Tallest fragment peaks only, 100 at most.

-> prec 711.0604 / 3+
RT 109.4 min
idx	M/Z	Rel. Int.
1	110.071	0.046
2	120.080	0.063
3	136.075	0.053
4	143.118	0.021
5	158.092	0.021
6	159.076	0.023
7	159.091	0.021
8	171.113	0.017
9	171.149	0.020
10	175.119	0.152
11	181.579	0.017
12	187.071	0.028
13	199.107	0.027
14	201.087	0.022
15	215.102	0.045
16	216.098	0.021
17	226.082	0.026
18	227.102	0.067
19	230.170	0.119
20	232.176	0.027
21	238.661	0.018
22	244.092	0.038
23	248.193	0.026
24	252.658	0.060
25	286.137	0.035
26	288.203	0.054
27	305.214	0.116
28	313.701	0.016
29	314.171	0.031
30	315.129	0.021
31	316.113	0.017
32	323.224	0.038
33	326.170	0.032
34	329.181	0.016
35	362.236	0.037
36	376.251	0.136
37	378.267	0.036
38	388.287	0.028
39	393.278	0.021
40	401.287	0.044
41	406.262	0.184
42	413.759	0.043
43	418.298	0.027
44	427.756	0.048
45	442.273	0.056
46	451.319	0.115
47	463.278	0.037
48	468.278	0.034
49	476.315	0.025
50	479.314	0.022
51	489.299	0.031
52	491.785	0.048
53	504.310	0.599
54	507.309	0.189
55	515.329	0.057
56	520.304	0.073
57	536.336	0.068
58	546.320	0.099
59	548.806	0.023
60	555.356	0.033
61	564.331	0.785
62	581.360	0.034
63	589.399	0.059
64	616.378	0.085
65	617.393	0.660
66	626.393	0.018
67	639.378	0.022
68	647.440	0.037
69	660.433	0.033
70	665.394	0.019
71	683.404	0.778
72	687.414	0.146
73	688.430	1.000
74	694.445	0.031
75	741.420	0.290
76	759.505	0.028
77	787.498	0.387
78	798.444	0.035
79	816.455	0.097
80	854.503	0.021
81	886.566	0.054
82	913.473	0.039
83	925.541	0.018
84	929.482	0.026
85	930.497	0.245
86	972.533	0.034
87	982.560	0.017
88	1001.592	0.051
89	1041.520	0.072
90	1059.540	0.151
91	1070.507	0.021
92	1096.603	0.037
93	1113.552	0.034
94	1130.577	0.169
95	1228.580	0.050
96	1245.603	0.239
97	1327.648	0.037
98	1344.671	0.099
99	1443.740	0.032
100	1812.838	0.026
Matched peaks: 175.119 y1+ +R, 288.203 y2+ +L, 401.287 y3+ +L, 515.329 y4+ +N, 616.378 y5+ +T, 687.414 y6+ +A, 816.455 y7+ +E, 930.497 y8+ +N, 1059.540 y9+ +E, 1130.577 y10+ +A, 1245.603 y11+ +D, 1344.671 y12+ +V, 1443.740 y13+ +V, 376.251 b1+ +[+304.2071]-A, 504.310 b2+ +Q, 617.393 b3+ +I, 688.430 b4+ +A, 787.498 b5+ +V, 886.566 b6+ +V, 1001.592 b7+ +D, 158.092 y1-NH3+, 798.444 y7-H2O+, 913.473 y8-NH3+, 1113.552 y10-NH3+, 1228.580 y11-NH3+, 1327.648 y12-NH3+, 476.315 a2+, 589.399 a3+, 660.433 a4+, 759.505 a5+, 143.118 int(AV-CO), 159.076 int(DA-CO), 171.113 int(AV), 187.071 int(DA), 201.087 int(AE), 215.102 int(VD), 216.098 int(TN), 226.082 int(EN-H2O), 244.092 int(EN), 286.137 int(VDA), 314.171 int(VVD), 315.129 int(AEN), 316.113 int(DAE), 329.181 int(TNL), 305.214 tag ion
Assignment: [+304.2071]-AQIAVVDAENEATNLLR (high, 99%)
Mods: a TMTpro tag on the N-terminus
Molecular formula: C85[13C]7H156N24[15N]2O31
Calculated monoisotopic mass: 2130.1605 Da
Backbone bonds with an ion: 16 of 16
Taxon: Mus musculus
Precursor neutral mass: 2130.159 Da

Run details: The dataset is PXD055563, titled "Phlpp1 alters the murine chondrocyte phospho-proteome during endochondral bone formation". The analysed material came from Mus musculus. Experimental condition: material: chondrocytes; extract: total protein (unenriched); fraction: 10. The peptides come from proteins digested with trypsin. The data come from Orbitrap Fusion Lumos.